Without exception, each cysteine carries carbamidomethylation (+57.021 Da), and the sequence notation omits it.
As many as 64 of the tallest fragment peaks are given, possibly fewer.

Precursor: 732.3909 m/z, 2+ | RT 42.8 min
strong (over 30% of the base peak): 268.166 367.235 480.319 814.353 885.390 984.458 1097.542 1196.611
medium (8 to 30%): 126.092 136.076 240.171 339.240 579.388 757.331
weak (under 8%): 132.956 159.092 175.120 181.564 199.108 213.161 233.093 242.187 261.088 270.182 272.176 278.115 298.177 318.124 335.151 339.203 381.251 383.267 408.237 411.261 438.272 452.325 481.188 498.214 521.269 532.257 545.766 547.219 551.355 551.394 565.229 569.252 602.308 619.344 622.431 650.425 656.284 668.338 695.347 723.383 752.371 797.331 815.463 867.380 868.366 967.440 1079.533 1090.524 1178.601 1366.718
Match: PK[+42.0106]VLVAGTSAYCR
Conf.: firm, 99%
Not ruled out: n/a
Molecular formula: C64H106N18O19S | Monoisotopic mass: 1462.7602 Da | Mass error: +4.8 ppm | Intensity explained: 90% | Cleavages seen: 12 of 12 | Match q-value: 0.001 | Source protein: Serine hydroxymethyltransferase, cytosolic (SHM2, P37291) | Location: 186-198 | Organism: Saccharomyces cerevisiae | Order not fixed by the main ion series: none
Marked peaks: {"885.39": "y8", "268.17": "b2", "1097.54": "y10", "1196.61": "y11", "367.24": "b3", "984.46": "y9", "814.35": "y7", "480.32": "b4", "240.17": "a2", "126.09": "imm(K(ac)-NH3)", "579.39": "b5", "339.24": "a3", "136.08": "imm(Y)", "757.33": "y6", "1366.72": "y12", "656.28": "y5", "175.12": "y1", "242.19": "int K[+42.0106]V-CO", "551.39": "a5", "270.18": "int K[+42.0106]V", "452.33": "a4", "383.27": "int K[+42.0106]VL", "650.43": "b6", "318.12": "y2-NH3", "569.25": "y4", "498.21": "y3", "868.37": "y8-NH3", "723.38": "parent-H2O 2+", "335.15": "y2", "481.19": "y3-NH3", "1079.53": "y10-H2O", "867.38": "y8-H2O", "622.43": "a6", "797.33": "y7-NH3", "1178.60": "y11-H2O", "213.16": "int VL", "967.44": "y9-NH3"}

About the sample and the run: The sample is from Saccharomyces cerevisiae. Experimental condition: material: cells; medium: medium lacking leucine and uracil. Cleavage enzyme: trypsin. The peptide ions were fragmented by HCD; the mass spectrometer was Orbitrap Eclipse.